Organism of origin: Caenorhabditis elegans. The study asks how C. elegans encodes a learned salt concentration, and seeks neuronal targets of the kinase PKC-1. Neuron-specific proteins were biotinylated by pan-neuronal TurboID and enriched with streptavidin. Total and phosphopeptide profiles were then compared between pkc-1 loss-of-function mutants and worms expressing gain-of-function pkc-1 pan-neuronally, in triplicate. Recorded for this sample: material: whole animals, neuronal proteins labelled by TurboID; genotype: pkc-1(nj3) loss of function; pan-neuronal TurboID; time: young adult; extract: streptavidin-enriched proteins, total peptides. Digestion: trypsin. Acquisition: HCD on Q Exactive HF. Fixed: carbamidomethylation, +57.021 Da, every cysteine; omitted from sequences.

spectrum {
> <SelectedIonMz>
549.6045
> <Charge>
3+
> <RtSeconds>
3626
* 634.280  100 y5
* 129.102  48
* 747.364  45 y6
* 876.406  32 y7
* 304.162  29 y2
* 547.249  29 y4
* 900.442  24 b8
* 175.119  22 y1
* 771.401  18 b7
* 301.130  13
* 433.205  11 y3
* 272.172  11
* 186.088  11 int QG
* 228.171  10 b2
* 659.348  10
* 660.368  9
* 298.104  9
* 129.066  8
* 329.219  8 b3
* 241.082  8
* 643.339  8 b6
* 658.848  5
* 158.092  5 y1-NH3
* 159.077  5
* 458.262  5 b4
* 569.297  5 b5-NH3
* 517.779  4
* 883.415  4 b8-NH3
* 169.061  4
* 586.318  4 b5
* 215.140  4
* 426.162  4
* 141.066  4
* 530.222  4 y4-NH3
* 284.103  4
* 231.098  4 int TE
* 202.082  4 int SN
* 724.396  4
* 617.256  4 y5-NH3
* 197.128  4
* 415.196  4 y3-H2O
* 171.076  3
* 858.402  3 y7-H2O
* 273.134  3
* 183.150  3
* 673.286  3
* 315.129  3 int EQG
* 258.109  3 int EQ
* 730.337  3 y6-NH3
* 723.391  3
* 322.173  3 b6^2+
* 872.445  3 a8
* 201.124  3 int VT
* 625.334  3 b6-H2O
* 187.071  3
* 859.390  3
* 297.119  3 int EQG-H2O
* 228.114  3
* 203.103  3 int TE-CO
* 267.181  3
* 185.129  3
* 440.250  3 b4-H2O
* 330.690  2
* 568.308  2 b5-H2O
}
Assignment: KVTEQGQELSNEER (high, 99%)
Modified residues: none
Bonds covered: 12 of 13
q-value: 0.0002